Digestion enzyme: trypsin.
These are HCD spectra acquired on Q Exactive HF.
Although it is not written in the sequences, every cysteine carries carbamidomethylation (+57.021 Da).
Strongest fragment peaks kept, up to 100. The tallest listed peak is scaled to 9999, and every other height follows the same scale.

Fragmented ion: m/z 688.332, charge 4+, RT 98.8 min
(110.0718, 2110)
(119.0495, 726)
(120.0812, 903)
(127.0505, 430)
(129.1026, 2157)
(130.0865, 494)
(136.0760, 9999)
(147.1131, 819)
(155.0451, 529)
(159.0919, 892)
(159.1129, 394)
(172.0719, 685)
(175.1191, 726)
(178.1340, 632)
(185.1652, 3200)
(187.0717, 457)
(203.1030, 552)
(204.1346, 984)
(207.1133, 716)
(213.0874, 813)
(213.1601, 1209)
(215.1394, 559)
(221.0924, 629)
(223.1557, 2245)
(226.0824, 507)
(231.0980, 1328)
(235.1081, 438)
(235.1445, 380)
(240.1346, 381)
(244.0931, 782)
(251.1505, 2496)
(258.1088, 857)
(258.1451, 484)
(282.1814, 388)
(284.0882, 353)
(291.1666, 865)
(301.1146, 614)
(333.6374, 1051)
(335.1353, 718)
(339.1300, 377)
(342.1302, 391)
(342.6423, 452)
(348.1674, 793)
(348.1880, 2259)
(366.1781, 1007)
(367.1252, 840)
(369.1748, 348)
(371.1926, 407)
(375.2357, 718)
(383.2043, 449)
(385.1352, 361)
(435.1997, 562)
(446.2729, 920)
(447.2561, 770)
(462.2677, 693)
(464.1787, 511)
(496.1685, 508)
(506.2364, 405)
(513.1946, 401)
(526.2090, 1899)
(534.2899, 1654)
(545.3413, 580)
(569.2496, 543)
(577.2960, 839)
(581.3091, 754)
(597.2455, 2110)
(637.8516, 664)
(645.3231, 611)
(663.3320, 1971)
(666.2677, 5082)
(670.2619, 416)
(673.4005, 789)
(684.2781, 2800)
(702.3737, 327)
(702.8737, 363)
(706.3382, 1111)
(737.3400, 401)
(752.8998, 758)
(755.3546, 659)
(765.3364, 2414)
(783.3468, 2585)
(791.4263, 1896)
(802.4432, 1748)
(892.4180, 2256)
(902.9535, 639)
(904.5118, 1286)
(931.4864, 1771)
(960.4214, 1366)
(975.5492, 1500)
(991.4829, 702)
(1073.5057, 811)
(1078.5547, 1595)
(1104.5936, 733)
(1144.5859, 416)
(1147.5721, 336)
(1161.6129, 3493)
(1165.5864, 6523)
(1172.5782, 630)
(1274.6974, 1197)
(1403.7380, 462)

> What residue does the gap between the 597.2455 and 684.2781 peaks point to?
The two peaks differ by 87.0326; this matches serine (S), residue mass 87.0320.

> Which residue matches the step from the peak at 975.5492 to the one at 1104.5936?
Subtraction gives 129.0444, which matches the residue mass of glutamate (E) (129.0426).

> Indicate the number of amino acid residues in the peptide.
26 residues in total.

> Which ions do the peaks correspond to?
147.1131 -> y1 | 204.1346 -> y2 | 291.1666 -> y3 | 348.1880 -> y4 | 447.2561 -> y5 | 534.2899 -> y6 | 663.3320 -> y7 | 791.4263 -> y8 | 904.5118 -> y9 | 975.5492 -> y10 | 1104.5936 -> y11 | 1161.6129 -> y12 | 581.3091 -> y12^2 | 1274.6974 -> y13 | 637.8516 -> y13^2 | 1403.7380 -> y14 | 702.3737 -> y14^2 | 752.8998 -> y15^2 | 902.9535 -> y18^2 | 251.1505 -> b2 | 366.1781 -> b3 | 526.2090 -> b4 | 597.2455 -> b5 | 684.2781 -> b6 | 342.6423 -> b6^2 | 783.3468 -> b7 | 129.1026 -> y1-H2O | 130.0865 -> y1-NH3 | 645.3231 -> y7-H2O | 1144.5859 -> y12-NH3 | 348.1674 -> b3-H2O | 666.2677 -> b6-H2O | 333.6374 -> b6-H2O^2 | 765.3364 -> b7-H2O | 223.1557 -> a2 | 569.2496 -> a5 | 755.3546 -> a7 | 172.0719 -> internal GN | 187.0717 -> internal GE | 203.1030 -> internal ET-CO | 213.0874 -> internal ET-H2O | 221.0924 -> internal YG | 226.0824 -> internal NE-H2O | 231.0980 -> internal ET | 240.1346 -> internal KE-H2O | 244.0931 -> internal NE | 258.1088 -> internal GEA | 258.1451 -> internal KE | 301.1146 -> internal GNE | 335.1353 -> internal YGN | 371.1926 -> internal IGEA | 464.1787 -> internal YGNE | 110.0718 -> H immonium | 136.0760 -> Y immonium | 702.8737 -> y14^2 13C

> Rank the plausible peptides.
HIDCASVYGNETEIGEALKESVGSGK (almost certain)